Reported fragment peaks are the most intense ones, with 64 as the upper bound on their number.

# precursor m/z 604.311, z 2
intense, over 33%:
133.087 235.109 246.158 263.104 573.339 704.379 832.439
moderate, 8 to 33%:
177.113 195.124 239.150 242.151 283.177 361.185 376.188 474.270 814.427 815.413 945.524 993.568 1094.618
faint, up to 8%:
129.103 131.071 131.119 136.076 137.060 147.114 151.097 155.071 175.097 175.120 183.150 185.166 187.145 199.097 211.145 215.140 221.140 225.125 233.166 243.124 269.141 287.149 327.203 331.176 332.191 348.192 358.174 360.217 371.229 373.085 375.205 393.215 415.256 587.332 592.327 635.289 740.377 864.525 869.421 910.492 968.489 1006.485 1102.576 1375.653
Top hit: DFLQMVLDAR - 99%
Modified residues: none
Elemental formula: C53H86N14O16S
Calculated monoisotopic mass: 1206.6067 Da
Source protein: Thromboxane-A synthase (TBXAS1, P24557)
Protein positions: 277-286
Organism: Homo sapiens
Neutral mass: 1206.607 Da
Order not fixed by the main ion series: D1-F2
Ions assigned:
* 175.12 = y1
* 246.16 = y2
* 361.19 = y3
* 474.27 = y4
* 573.34 = y5
* 704.38 = y6
* 832.44 = y7
* 945.52 = y8
* 263.10 = b2
* 376.19 = b3
* 635.29 = b5
* 814.43 = y7-H2O
* 815.41 = y7-NH3
* 358.17 = b3-H2O
* 235.11 = a2
* 348.19 = a3
* 242.15 = int(LQ)

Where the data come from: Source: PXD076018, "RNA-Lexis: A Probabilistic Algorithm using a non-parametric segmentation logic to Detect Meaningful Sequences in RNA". The analysed material came from Homo sapiens. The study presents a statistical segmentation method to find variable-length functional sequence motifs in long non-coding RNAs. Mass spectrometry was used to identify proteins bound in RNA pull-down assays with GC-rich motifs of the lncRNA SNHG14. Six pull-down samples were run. Enzymatic digestion was performed using trypsin. Tandem mass spectra were obtained on Orbitrap Exploris 480. Multiply charged fragments may be listed at their singly charged m/z, since the data were charge-deconvoluted.